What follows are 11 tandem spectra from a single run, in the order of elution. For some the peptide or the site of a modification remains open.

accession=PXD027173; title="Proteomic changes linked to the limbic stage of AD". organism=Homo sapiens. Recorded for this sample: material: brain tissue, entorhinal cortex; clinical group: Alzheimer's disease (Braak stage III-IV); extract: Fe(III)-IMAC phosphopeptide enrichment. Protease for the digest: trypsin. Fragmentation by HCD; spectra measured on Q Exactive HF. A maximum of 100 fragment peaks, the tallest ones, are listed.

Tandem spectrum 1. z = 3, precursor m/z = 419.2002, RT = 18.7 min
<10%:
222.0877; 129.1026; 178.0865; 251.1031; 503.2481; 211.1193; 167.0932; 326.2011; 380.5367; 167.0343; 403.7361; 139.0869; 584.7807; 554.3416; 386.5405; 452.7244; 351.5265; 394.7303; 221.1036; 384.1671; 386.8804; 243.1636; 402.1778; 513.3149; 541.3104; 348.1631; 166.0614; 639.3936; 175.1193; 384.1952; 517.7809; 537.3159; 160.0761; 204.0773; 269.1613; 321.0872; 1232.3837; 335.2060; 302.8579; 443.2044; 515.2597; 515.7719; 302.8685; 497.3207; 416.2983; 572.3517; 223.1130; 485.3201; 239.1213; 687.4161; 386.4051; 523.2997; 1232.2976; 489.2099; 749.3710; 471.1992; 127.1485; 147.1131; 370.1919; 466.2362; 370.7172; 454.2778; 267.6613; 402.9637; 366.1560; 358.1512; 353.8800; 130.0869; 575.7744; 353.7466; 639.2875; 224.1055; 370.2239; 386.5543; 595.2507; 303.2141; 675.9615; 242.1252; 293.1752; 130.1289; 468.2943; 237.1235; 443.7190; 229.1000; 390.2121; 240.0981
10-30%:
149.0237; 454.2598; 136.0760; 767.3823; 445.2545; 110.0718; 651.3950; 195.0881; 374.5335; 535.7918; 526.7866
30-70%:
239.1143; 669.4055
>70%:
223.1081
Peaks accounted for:
y1: 147.1131
y2: 303.2141
y3: 416.2983
y6: 767.3823
y6^2: 384.1952
y7^2: 452.7244
y8^2: 503.2481
y9^2: 584.7807
b2: 251.1031
b4: 489.2099
y1-H2O: 129.1026
y1-NH3: 130.0869
y4-H3PO4: 485.3201
y4-H3PO4^2: 243.1636
y5-H3PO4: 572.3517
y6-H3PO4: 669.4055
y6-H2O: 749.3710
y6-H3PO4^2: 335.2060
y7-H3PO4^2: 403.7361
y7-H2O^2: 443.7190
y8-H3PO4^2: 454.2598
y9-H3PO4^2: 535.7918
y9-H2O^2: 575.7744
b4-H2O: 471.1992
a2: 223.1081
precursor-H3PO4^3: 386.5405
int. TH-CO: 211.1193
int. TH-H2O: 221.1036
int. TH: 239.1143
int. YTH-H2O: 384.1671
int. YTH: 402.1778
imm H: 110.0718
imm Y: 136.0760
Call: SYTHPSS(ph)LRK
Estimated confidence: 0.95
Runners-up: none close
Precursor mass error: +2.4 ppm
Measured neutral mass: 1254.579 Da

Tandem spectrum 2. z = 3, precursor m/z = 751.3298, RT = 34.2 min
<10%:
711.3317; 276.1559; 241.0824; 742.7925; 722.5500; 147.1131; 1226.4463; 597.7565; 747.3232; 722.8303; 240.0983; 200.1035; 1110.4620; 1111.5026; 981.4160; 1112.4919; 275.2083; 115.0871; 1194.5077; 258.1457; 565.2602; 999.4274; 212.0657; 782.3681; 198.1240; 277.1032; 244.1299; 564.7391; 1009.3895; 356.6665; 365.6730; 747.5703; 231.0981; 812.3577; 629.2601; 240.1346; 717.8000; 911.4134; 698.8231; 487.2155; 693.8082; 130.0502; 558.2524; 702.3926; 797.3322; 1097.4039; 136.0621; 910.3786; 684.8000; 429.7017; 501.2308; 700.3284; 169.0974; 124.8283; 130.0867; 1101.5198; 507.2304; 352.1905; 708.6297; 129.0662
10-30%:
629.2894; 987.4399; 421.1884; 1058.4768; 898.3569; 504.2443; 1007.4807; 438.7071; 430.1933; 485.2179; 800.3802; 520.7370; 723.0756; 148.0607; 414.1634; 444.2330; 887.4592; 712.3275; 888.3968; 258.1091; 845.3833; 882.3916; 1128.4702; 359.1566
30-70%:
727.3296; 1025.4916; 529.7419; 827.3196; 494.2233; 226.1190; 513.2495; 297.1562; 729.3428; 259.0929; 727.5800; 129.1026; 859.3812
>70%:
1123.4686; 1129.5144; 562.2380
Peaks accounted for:
y1: 147.1131
y2: 276.1559
y7: 827.3196
y7^2: 414.1634
y8: 898.3569
y10: 1123.4686
y10^2: 562.2380
y11: 1194.5077
y11^2: 597.7565
y15^2: 812.3577
y21^3: 708.6297
b5: 487.2155
b6: 558.2524
b7: 629.2894
b8^2: 365.6730
b9: 859.3812
b9^2: 430.1933
b10: 987.4399
b10^2: 494.2233
b11: 1058.4768
b11^2: 529.7419
b12: 1129.5144
b12^2: 565.2602
y1-H2O: 129.1026
y1-NH3: 130.0867
y2-H2O: 258.1457
y7-H3PO4: 729.3428
y8-H3PO4: 800.3802
y9-NH3: 1009.3895
y10-H3PO4: 1025.4916
y10-H3PO4^2: 513.2495
b2-NH3: 169.0974
b3-H2O: 297.1562
b8-H2O: 712.3275
b8-H2O^2: 356.6665
b9-H2O^2: 421.1884
b10-H2O^2: 485.2179
b11-H2O^2: 520.7370
b12-H2O: 1111.5026
b12-NH3: 1112.4919
a12: 1101.5198
int. PQ-CO: 198.1240
int. QA: 200.1035
int. PQ: 226.1190
int. TE: 231.0981
int. EQ-H2O: 240.0983
int. AAP: 240.1346
int. EE-H2O: 241.0824
int. AAT: 244.1299
int. EQ: 258.1091
int. EE: 259.0929
int. TEQ: 359.1566
Call: KGEGDAATEQAAPQAPAS(ph)SEEK
Estimated confidence: 0.60
Runners-up: KGEGDAATEQAAPQAPASS(ph)EEK (prob. 0.40)
The peaks do not settle the modification site.
Source protein: Neuromodulin (GAP43, P17677)
Measured neutral mass: 2250.968 Da

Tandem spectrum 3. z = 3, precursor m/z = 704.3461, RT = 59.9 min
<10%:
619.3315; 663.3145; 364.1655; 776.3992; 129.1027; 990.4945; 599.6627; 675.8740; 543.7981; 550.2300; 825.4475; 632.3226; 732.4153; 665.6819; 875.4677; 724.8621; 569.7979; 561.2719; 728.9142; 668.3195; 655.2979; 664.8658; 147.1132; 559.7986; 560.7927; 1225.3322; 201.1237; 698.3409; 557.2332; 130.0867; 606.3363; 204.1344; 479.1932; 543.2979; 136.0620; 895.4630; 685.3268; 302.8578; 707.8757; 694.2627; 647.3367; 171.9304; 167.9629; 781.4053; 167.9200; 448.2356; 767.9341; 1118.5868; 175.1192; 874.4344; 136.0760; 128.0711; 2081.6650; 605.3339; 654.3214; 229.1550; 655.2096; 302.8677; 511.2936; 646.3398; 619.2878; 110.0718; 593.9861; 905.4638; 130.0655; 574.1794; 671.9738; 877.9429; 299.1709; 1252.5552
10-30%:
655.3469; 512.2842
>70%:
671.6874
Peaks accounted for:
y1: 147.1132
y2: 204.1344
y3: 364.1655
y4: 479.1932
y5: 550.2300
y6: 663.3145
y7: 776.3992
y8: 875.4677
y9: 990.4945
y10: 1118.5868
y10^2: 559.7986
y12^2: 664.8658
y13^2: 728.9142
y16^3: 632.3226
b5: 655.2096
b9^2: 561.2719
b11^2: 668.3195
b12^2: 724.8621
b13^2: 781.4053
b15^2: 874.4344
y1-H2O: 129.1027
y1-NH3: 130.0867
b5-H3PO4: 557.2332
b6-H3PO4: 685.3268
b8-H3PO4: 895.4630
b8-H3PO4^2: 448.2356
b9-H3PO4^2: 512.2842
b10-H3PO4^2: 569.7979
b11-H3PO4^2: 619.3315
b12-H3PO4^2: 675.8740
b13-H3PO4^2: 732.4153
b14-H3PO4^2: 767.9341
b15-H3PO4^2: 825.4475
b16-H3PO4^2: 905.4638
precursor-H3PO4^3: 671.6874
precursor-H2O^3: 698.3409
Call: TDS(ph)RDKPLKDVIIADC(cam)GK
Estimated confidence: 0.70
Runners-up: T(ph)DSRDKPLKDVIIADC(cam)GK (prob. 0.25)
The peaks do not settle the modification site.
Source protein: Peptidyl-prolyl cis-trans isomerase B (PPIB, P23284)
Measured neutral mass: 2110.016 Da

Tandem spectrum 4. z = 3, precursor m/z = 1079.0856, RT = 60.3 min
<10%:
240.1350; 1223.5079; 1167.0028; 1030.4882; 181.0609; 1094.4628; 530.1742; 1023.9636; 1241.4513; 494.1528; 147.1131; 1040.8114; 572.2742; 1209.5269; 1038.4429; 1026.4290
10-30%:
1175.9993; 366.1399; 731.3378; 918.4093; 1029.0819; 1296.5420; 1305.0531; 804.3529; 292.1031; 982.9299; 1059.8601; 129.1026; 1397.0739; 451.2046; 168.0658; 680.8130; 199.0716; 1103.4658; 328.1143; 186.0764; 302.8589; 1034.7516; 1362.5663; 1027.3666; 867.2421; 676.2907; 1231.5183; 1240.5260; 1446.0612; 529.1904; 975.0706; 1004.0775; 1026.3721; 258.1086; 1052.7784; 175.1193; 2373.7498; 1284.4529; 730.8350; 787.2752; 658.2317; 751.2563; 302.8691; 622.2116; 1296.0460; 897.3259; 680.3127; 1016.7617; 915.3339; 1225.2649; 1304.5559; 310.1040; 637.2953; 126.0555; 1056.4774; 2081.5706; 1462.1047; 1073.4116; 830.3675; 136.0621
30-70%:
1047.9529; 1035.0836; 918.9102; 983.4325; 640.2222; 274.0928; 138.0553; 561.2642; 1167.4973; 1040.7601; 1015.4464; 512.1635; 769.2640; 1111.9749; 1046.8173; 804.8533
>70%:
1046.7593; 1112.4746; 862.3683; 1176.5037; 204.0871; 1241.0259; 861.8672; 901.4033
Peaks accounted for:
y1: 175.1193
y4: 561.2642
y5: 676.2907
y6: 804.3529
y7: 901.4033
y7^2: 451.2046
y8: 1015.4464
y9^2: 572.2742
y11^2: 680.3127
y12^2: 730.8350
y14^2: 861.8672
y15^2: 918.4093
y16^2: 982.9299
y18^2: 1111.9749
y19^2: 1175.9993
y20^2: 1240.5260
y21^2: 1304.5559
y17-H2O^2: 1038.4429
y18-NH3^2: 1103.4658
y19-H2O^2: 1167.0028
y19-NH3^2: 1167.4973
y20-H2O^2: 1231.5183
y21-NH3^2: 1296.0460
y23-NH3^2: 1397.0739
b2-H3PO4: 199.0716
b3-H3PO4: 328.1143
b5-H3PO4: 530.1742
b6-H3PO4: 658.2317
b7-H3PO4: 787.2752
b7-H2O: 867.2421
b8-H3PO4: 915.3339
precursor-NH3^3: 1073.4116
y14^2 iso1: 862.3683
y15^2 iso1: 918.9102
y16^2 iso1: 983.4325
y21-NH3^2 iso1: 1296.5420
y21^2 iso1: 1305.0531
Call: ES(ph)ESDQEQEEEIDM(ox)TSEKNPQDEQER
Estimated confidence: 0.60
Runners-up: ESES(ph)DQEQEEEIDM(ox)TSEKNPQDEQER (prob. 0.40)
The peaks do not settle the modification site.
Measured neutral mass: 3234.235 Da

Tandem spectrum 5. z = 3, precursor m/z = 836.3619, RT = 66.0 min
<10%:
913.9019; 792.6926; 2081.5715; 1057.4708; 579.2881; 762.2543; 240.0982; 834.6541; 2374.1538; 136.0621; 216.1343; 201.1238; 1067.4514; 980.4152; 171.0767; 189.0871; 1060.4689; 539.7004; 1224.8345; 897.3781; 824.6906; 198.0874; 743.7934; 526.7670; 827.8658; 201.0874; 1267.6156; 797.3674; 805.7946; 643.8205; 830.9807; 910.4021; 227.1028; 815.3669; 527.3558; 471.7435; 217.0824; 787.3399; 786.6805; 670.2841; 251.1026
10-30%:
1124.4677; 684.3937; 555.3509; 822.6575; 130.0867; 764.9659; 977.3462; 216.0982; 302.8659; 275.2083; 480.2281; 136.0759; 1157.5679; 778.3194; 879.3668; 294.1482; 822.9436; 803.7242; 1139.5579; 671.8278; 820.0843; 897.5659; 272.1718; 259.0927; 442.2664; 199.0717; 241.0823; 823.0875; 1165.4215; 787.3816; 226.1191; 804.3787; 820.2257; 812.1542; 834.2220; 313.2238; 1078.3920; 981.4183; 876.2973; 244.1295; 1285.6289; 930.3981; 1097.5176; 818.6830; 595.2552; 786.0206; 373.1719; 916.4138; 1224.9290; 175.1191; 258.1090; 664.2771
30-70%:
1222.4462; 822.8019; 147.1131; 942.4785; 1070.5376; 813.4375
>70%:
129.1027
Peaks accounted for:
y1: 147.1131
y2: 294.1482
y3: 480.2281
y4: 595.2552
y5: 762.2543
y6: 876.2973
y7: 977.3462
y8: 1078.3920
y8^2: 539.7004
y9: 1165.4215
y10: 1222.4462
b3: 313.2238
b4: 442.2664
b5: 555.3509
b6: 684.3937
b7: 813.4375
b8: 942.4785
b8^2: 471.7435
b9: 1070.5376
b10: 1157.5679
b10^2: 579.2881
b11: 1285.6289
b12^2: 671.8278
y1-H2O: 129.1027
y1-NH3: 130.0867
y5-H3PO4: 664.2771
y6-H3PO4: 778.3194
y7-H3PO4: 879.3668
y8-H3PO4: 980.4152
y9-H3PO4: 1067.4514
y10-H3PO4: 1124.4677
y12-H3PO4^2: 670.2841
b9-H2O^2: 526.7670
b10-H2O: 1139.5579
b11-H2O: 1267.6156
a5: 527.3558
int. ST-H2O: 171.0767
int. ST: 189.0871
int. QS-H2O: 198.0874
int. AE: 201.0874
int. QS: 216.0982
int. EQ-H2O: 240.0982
int. EE-H2O: 241.0823
int. EQ: 258.1090
int. EE: 259.0927
Call: KIAELEEEQSQGSTTNS(ph)DWM(ox)K
Estimated confidence: 0.99
Runners-up: none close
Precursor mass error: +2.7 ppm
Source protein: Microtubule-associated protein 1B (MAP1B, P46821)
Measured neutral mass: 2506.064 Da

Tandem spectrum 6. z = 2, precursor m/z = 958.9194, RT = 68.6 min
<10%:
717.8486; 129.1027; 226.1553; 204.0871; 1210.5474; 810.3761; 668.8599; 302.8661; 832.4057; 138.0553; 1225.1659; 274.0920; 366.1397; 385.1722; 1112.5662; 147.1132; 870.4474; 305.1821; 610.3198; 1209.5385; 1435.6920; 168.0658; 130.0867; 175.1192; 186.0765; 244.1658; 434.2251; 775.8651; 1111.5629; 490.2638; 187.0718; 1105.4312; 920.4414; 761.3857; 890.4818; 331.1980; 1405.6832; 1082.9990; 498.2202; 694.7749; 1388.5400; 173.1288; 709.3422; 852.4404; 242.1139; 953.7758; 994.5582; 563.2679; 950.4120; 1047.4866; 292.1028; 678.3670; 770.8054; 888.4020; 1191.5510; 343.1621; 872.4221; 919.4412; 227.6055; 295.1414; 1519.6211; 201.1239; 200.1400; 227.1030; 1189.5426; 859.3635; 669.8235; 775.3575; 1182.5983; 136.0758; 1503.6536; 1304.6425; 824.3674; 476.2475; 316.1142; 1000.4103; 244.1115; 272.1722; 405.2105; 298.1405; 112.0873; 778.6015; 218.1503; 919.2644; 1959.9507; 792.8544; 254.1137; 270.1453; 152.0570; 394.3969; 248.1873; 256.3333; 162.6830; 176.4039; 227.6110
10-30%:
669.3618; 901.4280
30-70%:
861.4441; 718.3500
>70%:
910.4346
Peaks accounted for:
y1: 147.1132
y2: 218.1503
y3: 305.1821
y4: 434.2251
y5: 563.2679
y8: 832.4057
y11: 1209.5385
y13^2: 717.8486
y14^2: 775.3575
y1-H2O: 129.1027
y1-NH3: 130.0867
y2-H2O: 200.1400
y2-NH3: 201.1239
y9-H3PO4: 901.4280
y11-H3PO4: 1111.5629
y13-H3PO4^2: 668.8599
y13-NH3^2: 709.3422
b3-H3PO4: 270.1453
b4-H3PO4: 385.1722
b6-H3PO4: 610.3198
precursor-NH3^2: 950.4120
y14^2 iso1: 775.8651
Call: S(ph)LSDPKPLS(ph)PTAEESAK
Estimated confidence: 0.75
Runners-up: SLS(ph)DPKPLS(ph)PTAEESAK (prob. 0.20)
The peaks do not settle the modification site.
Source protein: Protein bassoon (BSN, Q9UPA5)
Measured neutral mass: 1915.824 Da

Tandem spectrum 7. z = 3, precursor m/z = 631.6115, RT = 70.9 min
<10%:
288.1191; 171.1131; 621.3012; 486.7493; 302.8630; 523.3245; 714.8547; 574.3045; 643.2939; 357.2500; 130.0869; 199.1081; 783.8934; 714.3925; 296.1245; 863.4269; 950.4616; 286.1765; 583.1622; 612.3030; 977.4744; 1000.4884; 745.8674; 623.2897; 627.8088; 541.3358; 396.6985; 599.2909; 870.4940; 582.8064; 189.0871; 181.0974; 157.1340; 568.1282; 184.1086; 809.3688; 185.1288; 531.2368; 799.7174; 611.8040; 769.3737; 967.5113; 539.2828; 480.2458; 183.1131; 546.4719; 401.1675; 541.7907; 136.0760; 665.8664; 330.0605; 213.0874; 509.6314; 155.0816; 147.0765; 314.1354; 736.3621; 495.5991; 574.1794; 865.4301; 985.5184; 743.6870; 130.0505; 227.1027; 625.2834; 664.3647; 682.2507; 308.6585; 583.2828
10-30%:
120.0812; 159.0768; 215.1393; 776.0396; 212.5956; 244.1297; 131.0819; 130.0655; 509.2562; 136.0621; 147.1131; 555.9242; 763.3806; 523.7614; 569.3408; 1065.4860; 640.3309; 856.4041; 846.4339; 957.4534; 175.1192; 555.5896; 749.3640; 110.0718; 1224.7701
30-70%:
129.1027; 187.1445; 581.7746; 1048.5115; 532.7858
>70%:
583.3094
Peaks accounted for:
y1: 147.1131
y5: 539.2828
y6: 640.3309
y7: 769.3737
y8: 856.4041
y9: 957.4534
b2: 159.0768
b3: 288.1191
y1-H2O: 129.1027
y1-NH3: 130.0869
y12-H3PO4^2: 611.8040
a2: 131.0819
imm F: 120.0812
y12-H3PO4^2 iso1: 612.3030
Call: SAESPTS(ph)PVTSETGSTFK
Estimated confidence: 0.75
Runners-up: SAES(ph)PTSPVTSETGSTFK (prob. 0.10); another sequence or form (prob. 0.15)
The peaks do not settle the modification site.
Source protein: A-kinase anchor protein 12 (AKAP12, Q02952)
Measured neutral mass: 1891.813 Da

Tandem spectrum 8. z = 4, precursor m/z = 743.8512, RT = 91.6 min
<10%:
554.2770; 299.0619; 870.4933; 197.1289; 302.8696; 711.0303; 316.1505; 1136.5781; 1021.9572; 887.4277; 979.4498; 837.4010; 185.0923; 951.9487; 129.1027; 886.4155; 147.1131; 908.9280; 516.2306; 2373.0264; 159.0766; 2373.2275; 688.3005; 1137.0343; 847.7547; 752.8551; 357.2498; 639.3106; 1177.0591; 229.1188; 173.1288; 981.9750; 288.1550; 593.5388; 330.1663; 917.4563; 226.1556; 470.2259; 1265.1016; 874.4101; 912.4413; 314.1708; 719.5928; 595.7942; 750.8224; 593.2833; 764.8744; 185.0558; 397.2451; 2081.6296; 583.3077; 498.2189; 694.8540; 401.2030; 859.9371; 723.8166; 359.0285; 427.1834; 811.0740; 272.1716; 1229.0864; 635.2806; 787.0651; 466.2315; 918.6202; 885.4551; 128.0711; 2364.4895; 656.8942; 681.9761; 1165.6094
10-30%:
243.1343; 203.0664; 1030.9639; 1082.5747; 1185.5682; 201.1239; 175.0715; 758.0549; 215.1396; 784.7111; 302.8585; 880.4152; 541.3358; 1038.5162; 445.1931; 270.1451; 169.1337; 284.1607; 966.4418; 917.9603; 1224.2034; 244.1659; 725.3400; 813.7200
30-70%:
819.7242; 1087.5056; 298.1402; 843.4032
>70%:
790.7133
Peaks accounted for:
y1: 147.1131
y3: 357.2498
y5: 541.3358
y8: 870.4933
y10: 1082.5747
y13^2: 764.8744
y16^2: 908.9280
y17^2: 966.4418
y18^2: 1030.9639
y19^2: 1087.5056
y19^3: 725.3400
y20^2: 1137.0343
y21^2: 1185.5682
y21^3: 790.7133
y22^2: 1229.0864
y22^3: 819.7242
y23^3: 843.4032
y24^3: 886.4155
b2: 203.0664
b3: 316.1505
b4: 445.1931
b5: 516.2306
y1-H2O: 129.1027
y11-H3PO4: 1165.6094
y11-H3PO4^2: 583.3077
y16-H3PO4^2: 859.9371
y17-H3PO4^2: 917.4563
y18-H3PO4^2: 981.9750
y18-H2O^2: 1021.9572
y19-H3PO4^2: 1038.5162
y21-H3PO4^2: 1136.5781
y21-NH3^2: 1177.0591
b2-H2O: 185.0558
b3-H2O: 298.1402
b4-H2O: 427.1834
b5-H2O: 498.2189
a2: 175.0715
a3: 288.1550
int. AS: 159.0766
int. PV-CO: 169.1337
int. SL-CO: 173.1288
int. SP: 185.0923
int. PV: 197.1289
int. SL: 201.1239
int. LE-CO: 215.1396
int. LE: 243.1343
int. SPV: 284.1607
int. LEA: 314.1708
int. SLE: 330.1663
int. SPVL: 397.2451
int. SLEA: 401.2030
y17-H3PO4^2 iso1: 917.9603
Call: DSLEASPVLEDNSSHKT(ph)PDSLEPSPLK
Estimated confidence: 0.95
Runners-up: none close
Precursor mass error: +1.9 ppm
Source protein: Ankyrin-2 (ANK2, Q01484)
Measured neutral mass: 2971.376 Da

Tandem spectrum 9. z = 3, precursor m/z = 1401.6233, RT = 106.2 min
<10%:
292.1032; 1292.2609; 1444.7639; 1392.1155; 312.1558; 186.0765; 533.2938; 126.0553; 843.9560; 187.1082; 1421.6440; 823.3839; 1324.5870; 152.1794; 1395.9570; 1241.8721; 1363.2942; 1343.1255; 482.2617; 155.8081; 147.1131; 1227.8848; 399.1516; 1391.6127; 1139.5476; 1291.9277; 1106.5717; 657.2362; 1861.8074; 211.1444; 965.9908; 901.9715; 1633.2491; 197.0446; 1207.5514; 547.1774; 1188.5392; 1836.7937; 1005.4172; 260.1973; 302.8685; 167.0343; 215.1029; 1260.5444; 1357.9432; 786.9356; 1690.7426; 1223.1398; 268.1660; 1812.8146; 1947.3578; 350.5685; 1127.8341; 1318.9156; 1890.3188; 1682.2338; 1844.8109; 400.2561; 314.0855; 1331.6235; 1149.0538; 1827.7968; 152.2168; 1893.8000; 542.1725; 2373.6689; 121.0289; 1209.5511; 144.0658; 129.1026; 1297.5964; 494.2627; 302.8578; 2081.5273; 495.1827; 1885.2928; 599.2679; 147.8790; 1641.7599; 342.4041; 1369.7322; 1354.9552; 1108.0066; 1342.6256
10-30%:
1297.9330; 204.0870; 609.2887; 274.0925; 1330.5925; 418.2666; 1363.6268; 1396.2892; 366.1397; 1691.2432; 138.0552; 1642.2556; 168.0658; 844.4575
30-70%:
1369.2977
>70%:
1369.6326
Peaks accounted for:
y1: 147.1131
y2: 260.1973
y4: 418.2666
y5: 533.2938
y11: 1106.5717
y14: 1444.7639
y15^2: 786.9356
y16^2: 843.9560
y18^2: 965.9908
y21^2: 1188.5392
y25^2: 1391.6127
y30^2: 1690.7426
b2: 215.1029
b3: 312.1558
b5: 482.2617
b8: 823.3839
b13: 1421.6440
b17: 1827.7968
y1-H2O: 129.1026
y4-H2O: 400.2561
y21-H3PO4^2: 1139.5476
y25-H3PO4^2: 1342.6256
y30-H3PO4^2: 1641.7599
y30-NH3^2: 1682.2338
a2: 187.1082
precursor-NH3^3: 1395.9570
y16^2 iso1: 844.4575
y25-H3PO4^2 iso1: 1343.1255
y25^2 iso1: 1392.1155
precursor-NH3^3 iso1: 1396.2892
Call: DVPLGPEDPKEEDGSFDYS(ph)DEDNKPLQGSQTSLDGTIK
Estimated confidence: 0.90
Runners-up: none close
Precursor mass error: +2.5 ppm
Source protein: Neurofascin (NFASC, O94856)
Measured neutral mass: 4201.848 Da

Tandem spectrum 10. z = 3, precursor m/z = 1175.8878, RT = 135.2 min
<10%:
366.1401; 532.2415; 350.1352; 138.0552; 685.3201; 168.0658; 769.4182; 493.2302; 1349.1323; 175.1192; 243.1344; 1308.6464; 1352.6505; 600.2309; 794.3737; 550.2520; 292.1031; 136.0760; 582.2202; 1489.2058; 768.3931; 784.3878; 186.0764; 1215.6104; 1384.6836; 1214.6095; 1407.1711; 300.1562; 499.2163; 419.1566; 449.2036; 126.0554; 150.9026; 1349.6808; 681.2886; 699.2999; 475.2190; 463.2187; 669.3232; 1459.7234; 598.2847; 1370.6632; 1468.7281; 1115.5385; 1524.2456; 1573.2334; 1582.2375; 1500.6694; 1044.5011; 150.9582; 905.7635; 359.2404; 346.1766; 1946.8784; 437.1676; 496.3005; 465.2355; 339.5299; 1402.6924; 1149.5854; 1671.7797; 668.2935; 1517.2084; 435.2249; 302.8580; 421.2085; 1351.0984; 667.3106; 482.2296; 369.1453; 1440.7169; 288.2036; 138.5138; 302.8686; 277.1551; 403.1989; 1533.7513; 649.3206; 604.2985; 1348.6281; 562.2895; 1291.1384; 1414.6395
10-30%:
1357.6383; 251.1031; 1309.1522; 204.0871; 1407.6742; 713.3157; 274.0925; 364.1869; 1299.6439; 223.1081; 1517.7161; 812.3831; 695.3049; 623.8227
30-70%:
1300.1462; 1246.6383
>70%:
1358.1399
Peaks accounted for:
y1: 175.1192
y2: 288.2036
y3: 359.2404
y4: 496.3005
y6: 769.4182
y10: 1149.5854
y11: 1246.6383
y11^2: 623.8227
y13: 1500.6694
y17: 1946.8784
y25^2: 1357.6383
y26^2: 1407.1711
y28^2: 1517.2084
b2: 251.1031
b3: 364.1869
b4: 493.2302
b5: 550.2520
b6: 713.3157
b7: 812.3831
y13-H3PO4: 1402.6924
y25-H3PO4^2: 1308.6464
y25-H2O^2: 1348.6281
y25-NH3^2: 1349.1323
y29-NH3^2: 1573.2334
b3-H2O: 346.1766
b4-H2O: 475.2190
b5-H2O: 532.2415
b6-H2O: 695.3049
b7-H2O: 794.3737
a2: 223.1081
a4: 465.2355
a6: 685.3201
a7: 784.3878
int. IEG: 300.1562
int. EGY: 350.1352
int. EGYV: 449.2036
int. YIEG: 463.2187
int. PSQAD: 499.2163
int. PSQADV: 598.2847
imm Y: 136.0760
Call: SYIEGYVPSQADVAVFEAVSS(ph)PPPADLC(cam)HALR
Estimated confidence: 0.75
Runners-up: SYIEGYVPSQADVAVFEAVS(ph)SPPPADLC(cam)HALR (prob. 0.15)
The peaks do not settle the modification site.
Source protein: Elongation factor 1-beta (EEF1B2, P24534)
Measured neutral mass: 3524.642 Da

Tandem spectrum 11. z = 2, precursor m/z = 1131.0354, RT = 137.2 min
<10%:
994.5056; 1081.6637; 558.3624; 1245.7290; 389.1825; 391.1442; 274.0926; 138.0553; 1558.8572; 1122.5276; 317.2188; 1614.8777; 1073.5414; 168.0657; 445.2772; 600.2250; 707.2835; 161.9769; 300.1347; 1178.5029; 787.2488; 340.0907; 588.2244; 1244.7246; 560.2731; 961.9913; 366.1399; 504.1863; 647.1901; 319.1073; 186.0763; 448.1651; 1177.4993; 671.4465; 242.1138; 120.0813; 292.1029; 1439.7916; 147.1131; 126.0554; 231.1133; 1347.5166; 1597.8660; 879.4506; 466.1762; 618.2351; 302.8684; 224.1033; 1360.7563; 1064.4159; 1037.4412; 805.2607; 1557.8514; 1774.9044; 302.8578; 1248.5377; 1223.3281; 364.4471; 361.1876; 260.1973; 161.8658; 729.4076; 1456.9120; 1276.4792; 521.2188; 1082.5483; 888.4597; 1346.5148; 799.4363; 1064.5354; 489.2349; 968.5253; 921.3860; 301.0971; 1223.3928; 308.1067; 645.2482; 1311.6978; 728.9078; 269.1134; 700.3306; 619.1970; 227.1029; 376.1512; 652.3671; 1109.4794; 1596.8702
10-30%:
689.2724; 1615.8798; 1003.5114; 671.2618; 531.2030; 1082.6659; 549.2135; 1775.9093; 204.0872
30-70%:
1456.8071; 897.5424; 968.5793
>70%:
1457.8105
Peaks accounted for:
y1: 147.1131
y2: 260.1973
y3: 317.2188
y4: 445.2772
y5: 558.3624
y6: 671.4465
y8: 897.5424
y9: 968.5793
y10: 1081.6637
y11: 1244.7246
y13: 1456.8071
y13^2: 728.9078
y14: 1557.8514
y15: 1614.8777
y16: 1774.9044
b3: 340.0907
b5: 647.1901
b7: 805.2607
y13-NH3: 1439.7916
y15-H2O: 1596.8702
y15-NH3^2: 799.4363
y16-NH3^2: 879.4506
y18-NH3^2: 1003.5114
b3-H3PO4: 242.1138
b4-H3PO4: 389.1825
b5-H3PO4: 549.2135
b7-H3PO4: 707.2835
b7-H2O: 787.2488
b12-H2O: 1346.5148
a5: 619.1970
precursor-NH3^2: 1122.5276
int. C(cam)GT-H2O: 301.0971
int. C(cam)GT: 319.1073
int. PDY: 376.1512
int. TFC(cam)G: 466.1762
int. PDYI: 489.2349
int. PDYIA: 560.2731
imm F: 120.0813
y13^2 iso1: 729.4076
y10 iso1: 1082.6659
b12-H2O iso1: 1347.5166
y15-H2O iso1: 1597.8660
Call: AS(ph)TFC(cam)GTPDYIAPEILQGLK
Estimated confidence: 0.50
Runners-up: AST(ph)FC(cam)GTPDYIAPEILQGLK (prob. 0.45)
The peaks do not settle the modification site.
Source protein: Protein kinase C delta type (PRKCD, Q05655)
Measured neutral mass: 2260.056 Da